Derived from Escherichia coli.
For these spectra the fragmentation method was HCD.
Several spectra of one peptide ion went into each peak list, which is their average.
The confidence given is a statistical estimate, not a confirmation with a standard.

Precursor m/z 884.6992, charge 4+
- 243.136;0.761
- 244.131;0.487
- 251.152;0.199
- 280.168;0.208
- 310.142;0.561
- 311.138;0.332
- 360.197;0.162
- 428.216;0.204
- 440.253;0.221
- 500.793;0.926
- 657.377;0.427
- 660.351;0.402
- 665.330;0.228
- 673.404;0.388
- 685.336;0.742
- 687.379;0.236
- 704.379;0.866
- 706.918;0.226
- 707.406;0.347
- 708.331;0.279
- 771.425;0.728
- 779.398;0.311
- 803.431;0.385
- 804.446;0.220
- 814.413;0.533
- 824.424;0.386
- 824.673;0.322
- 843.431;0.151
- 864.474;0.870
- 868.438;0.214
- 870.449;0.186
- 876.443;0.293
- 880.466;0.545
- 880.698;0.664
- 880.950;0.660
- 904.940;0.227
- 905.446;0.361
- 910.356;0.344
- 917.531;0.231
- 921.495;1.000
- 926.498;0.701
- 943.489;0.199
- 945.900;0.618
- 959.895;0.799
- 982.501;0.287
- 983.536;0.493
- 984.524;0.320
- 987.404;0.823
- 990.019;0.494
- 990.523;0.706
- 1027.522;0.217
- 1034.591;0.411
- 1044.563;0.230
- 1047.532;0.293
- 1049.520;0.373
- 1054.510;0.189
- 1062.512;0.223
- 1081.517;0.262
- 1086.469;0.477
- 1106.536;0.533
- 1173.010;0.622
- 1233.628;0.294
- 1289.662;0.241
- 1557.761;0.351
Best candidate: LEVNHDHLLEELDHNWEVLAEPIQTVMRR
Certainty: 90%
Modifications: none
Calculated mass: 3534.7678 Da
Fragment assignments:
* 243.136 = b2+
* 440.253 = internal PIQT
* 500.793 = y8++
* 657.377 = y11++
* 660.351 = y16+++
* 665.330 = b11++
* 706.918 = y12++
* 708.331 = b6+
* 771.425 = y13++
* 779.398 = b13++
* 864.474 = y14++
* 904.940 = b15++
* 905.446 = b15++ isotope
* 921.495 = y15++
* 943.489 = y23+++
* 990.019 = y16++
* 990.523 = y16++ isotope
* 1027.522 = y25+++
* 1047.532 = y17++
* 1062.512 = b17++
* 1289.662 = y21++
* 1557.761 = b13+